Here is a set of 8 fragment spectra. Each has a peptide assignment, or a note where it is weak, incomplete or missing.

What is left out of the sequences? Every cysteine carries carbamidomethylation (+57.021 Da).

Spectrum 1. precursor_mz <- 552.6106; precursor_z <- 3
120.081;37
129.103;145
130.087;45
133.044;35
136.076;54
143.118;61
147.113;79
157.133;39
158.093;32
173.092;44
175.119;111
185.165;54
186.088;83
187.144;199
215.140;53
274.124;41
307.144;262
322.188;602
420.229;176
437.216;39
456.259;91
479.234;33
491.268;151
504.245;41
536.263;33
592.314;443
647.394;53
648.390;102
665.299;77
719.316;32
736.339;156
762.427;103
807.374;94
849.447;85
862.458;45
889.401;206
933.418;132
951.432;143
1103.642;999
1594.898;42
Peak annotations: 147.113 [y1]; 307.144 [y2]; 420.229 [y3]; 491.268 [y4]; 592.314 [y5]; 762.427 [y7]; 849.447 [y8]; 186.088 [b2]; 479.234 [b5]; 536.263 [b6]; 665.299 [b7]; 736.339 [b8]; 807.374 [b9]; 951.432 [b11]; 129.103 [y1-H2O]; 130.087 [y1-NH3]; 719.316 [b8-NH3]; 933.418 [b11-H2O]; 158.093 [a2]; 173.092 [int. TA]; 187.144 [int. IT-CO]; 215.140 [int. IT]; 274.124 [int. LC]; 133.044 [imm. C(cam)]
ID: ANVGHGEAASGITALCK
Estimated confidence: 99%
Precursor mass error: +0.2 ppm | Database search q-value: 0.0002 | Observed mass: 1654.810 Da

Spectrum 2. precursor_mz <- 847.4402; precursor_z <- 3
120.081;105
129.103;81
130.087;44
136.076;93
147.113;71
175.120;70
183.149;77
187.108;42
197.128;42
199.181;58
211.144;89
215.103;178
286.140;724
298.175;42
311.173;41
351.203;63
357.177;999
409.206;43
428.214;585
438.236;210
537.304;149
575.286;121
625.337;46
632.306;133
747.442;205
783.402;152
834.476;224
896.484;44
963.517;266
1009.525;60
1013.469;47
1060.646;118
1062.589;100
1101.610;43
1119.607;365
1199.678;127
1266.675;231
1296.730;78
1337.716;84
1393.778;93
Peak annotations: 175.120 [y1]; 625.337 [y5]; 783.402 [y7]; 896.484 [y8]; 136.076 [imm. Y]
ID: ICLSNEVPLLVEYNISASSYLR
Estimated confidence: 60%
Could also be: something else (confidence 40%)
Observed mass: 2539.299 Da

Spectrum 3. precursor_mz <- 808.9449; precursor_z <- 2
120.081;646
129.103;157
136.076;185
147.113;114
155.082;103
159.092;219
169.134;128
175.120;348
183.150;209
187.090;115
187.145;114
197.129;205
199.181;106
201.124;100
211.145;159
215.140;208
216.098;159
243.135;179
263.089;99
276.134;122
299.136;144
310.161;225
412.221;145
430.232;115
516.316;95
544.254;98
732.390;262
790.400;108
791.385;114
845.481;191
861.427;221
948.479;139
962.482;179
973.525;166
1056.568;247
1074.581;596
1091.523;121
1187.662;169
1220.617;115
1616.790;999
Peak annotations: 175.120 [y1]; 516.316 [y4]; 732.390 [y6]; 845.481 [y7]; 973.525 [y8]; 1074.581 [y9]; 1187.662 [y10]; 215.140 [b2]; 430.232 [b4]; 1056.568 [y9-H2O]; 197.129 [b2-H2O]; 412.221 [b4-H2O]; 187.145 [a2]
ID: LTNTLTQLTDDILR
Estimated confidence: 99%
Precursor mass error: -1.8 ppm | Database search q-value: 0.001 | Observed mass: 1615.875 Da

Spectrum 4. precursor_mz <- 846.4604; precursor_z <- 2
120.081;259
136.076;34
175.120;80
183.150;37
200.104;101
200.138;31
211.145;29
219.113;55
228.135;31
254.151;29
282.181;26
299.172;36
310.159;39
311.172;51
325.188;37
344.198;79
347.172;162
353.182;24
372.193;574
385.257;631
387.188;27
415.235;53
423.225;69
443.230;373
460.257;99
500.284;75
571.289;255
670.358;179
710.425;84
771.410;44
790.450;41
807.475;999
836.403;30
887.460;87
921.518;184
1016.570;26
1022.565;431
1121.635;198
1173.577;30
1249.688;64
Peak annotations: 175.120 [y1]; 385.257 [y3]; 500.284 [y4]; 710.425 [y6]; 807.475 [y7]; 921.518 [y8]; 1022.565 [y9]; 1121.635 [y10]; 1249.688 [y11]; 372.193 [b3]; 443.230 [b4]; 571.289 [b5]; 670.358 [b6]; 771.410 [b7]; 790.450 [y7-NH3]; 344.198 [a3]; 415.235 [a4]; 183.150 [int. PI-CO]; 200.104 [int. AQ]; 200.138 [int. QV-CO]; 211.145 [int. PI]; 219.113 [int. FA]; 228.135 [int. QV]; 299.172 [int. AQV]; 347.172 [int. FAQ]; 423.225 [int. PPID]; 460.257 [int. LFAQ]; 120.081 [imm. F]
ID: [-17.0265]-QLFAQVTNPPIDPIR
Estimated confidence: 99%
Precursor mass error: +1.2 ppm | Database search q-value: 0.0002 | Observed mass: 1690.906 Da

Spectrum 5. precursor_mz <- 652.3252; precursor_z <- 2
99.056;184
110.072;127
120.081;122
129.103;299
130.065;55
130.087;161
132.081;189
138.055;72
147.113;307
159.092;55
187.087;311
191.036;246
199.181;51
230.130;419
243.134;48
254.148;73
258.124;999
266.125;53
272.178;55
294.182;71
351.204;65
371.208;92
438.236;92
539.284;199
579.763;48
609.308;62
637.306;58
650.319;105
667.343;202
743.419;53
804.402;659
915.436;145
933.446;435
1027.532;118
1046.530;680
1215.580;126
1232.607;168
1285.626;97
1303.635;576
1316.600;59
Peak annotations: 147.113 [y1]; 294.182 [y2]; 351.204 [y3]; 438.236 [y4]; 539.284 [y5]; 667.343 [y6]; 804.402 [y7]; 933.446 [y8]; 1046.530 [y9]; 1232.607 [y10]; 258.124 [b2]; 371.208 [b3]; 637.306 [b5]; 129.103 [y1-H2O]; 130.087 [y1-NH3]; 650.319 [y6-NH3]; 915.436 [y8-H2O]; 1215.580 [y10-NH3]; 230.130 [a2]; 243.134 [int. LE]; 266.125 [int. HQ]; 110.072 [imm. H]; 120.081 [imm. F]; 159.092 [imm. W]
ID: AWLEHQTSGFK
Estimated confidence: 99%
Precursor mass error: +0.1 ppm | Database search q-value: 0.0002 | Observed mass: 1302.636 Da

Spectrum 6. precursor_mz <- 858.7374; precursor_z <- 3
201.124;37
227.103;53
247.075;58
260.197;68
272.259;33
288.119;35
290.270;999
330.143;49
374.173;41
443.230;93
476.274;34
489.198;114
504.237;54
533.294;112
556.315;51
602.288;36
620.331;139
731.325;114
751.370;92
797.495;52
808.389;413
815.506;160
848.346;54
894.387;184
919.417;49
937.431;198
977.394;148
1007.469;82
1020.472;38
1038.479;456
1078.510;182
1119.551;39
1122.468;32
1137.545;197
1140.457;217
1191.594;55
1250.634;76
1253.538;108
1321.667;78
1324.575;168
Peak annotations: 260.197 [y2]; 476.274 [y4]; 533.294 [y5]; 620.331 [y6]; 751.370 [y7]; 808.389 [y8]; 937.431 [y9]; 1038.479 [y10]; 1137.545 [y11]; 1250.634 [y12]; 1321.667 [y13]; 247.075 [b2]; 848.346 [b7]; 977.394 [b8]; 1140.457 [b9]; 1253.538 [b10]; 1324.575 [b11]; 919.417 [y9-H2O]; 1020.472 [y10-H2O]; 201.124 [int. VT]; 227.103 [int. PE]; 288.119 [int. TEG]; 374.173 [int. PEF]; 489.198 [int. DPEF]; 731.325 [int. PEFDLE]
ID: MDPEFDLEYIALVTEGMSGSELK
Estimated confidence: 99%
Precursor mass error: -0.5 ppm | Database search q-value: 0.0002 | Observed mass: 2573.190 Da

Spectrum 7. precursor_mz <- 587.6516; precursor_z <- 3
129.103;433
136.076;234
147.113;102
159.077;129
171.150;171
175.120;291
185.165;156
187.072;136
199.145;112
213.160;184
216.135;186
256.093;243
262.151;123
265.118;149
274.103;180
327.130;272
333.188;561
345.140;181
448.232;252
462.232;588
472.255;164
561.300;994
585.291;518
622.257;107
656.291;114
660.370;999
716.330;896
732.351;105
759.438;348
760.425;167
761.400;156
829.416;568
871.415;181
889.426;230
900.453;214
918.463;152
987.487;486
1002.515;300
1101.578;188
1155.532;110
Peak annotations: 175.120 [y1]; 333.188 [y3]; 462.232 [y4]; 561.300 [y5]; 660.370 [y6]; 759.438 [y7]; 216.135 [b2]; 889.426 [b9]; 1002.515 [b10]; 1101.578 [b11]; 871.415 [b9-H2O]; 159.077 [int. GT]; 171.150 [int. VV-CO]; 185.165 [int. LV-CO]; 187.072 [int. GE]; 199.145 [int. VV]; 213.160 [int. LV]
ID: SKPGETSTTLVVVEGTR
Estimated confidence: 99%
Precursor mass error: +0.8 ppm | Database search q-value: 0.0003 | Observed mass: 1759.933 Da

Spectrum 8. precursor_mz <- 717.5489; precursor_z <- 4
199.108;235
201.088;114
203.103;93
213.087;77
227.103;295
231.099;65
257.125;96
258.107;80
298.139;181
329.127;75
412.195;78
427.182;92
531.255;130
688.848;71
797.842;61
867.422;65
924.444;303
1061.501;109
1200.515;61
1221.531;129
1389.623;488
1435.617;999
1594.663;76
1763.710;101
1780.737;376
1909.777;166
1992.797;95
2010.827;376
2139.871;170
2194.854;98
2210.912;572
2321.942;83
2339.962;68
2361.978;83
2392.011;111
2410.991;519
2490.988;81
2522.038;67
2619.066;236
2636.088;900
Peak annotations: 412.195 [y3]; 1200.515 [y9]; 1594.663 [y12]; 797.842 [y12^2]; 1780.737 [y14]; 1909.777 [y15]; 2010.827 [y16]; 2139.871 [y17]; 2210.912 [y18]; 2339.962 [y19]; 2410.991 [y20]; 231.099 [b2]; 257.125 [y2-H2O]; 258.107 [y2-NH3]; 1763.710 [y14-NH3]; 2321.942 [y19-H2O]; 2522.038 [y21-H2O]; 2619.066 [y22-H2O]; 213.087 [b2-H2O]; 203.103 [a2]; 199.108 [int. TP]; 201.088 [int. EA]; 227.103 [int. PE]; 298.139 [int. PEA]; 427.182 [int. PEAE]
ID: ETPEAEAETEGEHQEHQEHQEHQQ
Estimated confidence: 90%
Precursor mass error: +0.1 ppm | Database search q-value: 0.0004 | Observed mass: 2866.166 Da

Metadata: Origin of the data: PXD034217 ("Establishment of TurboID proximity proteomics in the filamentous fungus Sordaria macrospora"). The biological source of the sample is Sordaria macrospora. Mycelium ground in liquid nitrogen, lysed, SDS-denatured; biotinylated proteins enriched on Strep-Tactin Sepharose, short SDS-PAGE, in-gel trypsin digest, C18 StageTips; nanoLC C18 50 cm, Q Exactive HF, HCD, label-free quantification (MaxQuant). Digestion of the proteins employed trypsin. Tandem mass spectra were obtained on Q Exactive HF. Charge deconvolution was applied to those fragments whose charge was readable.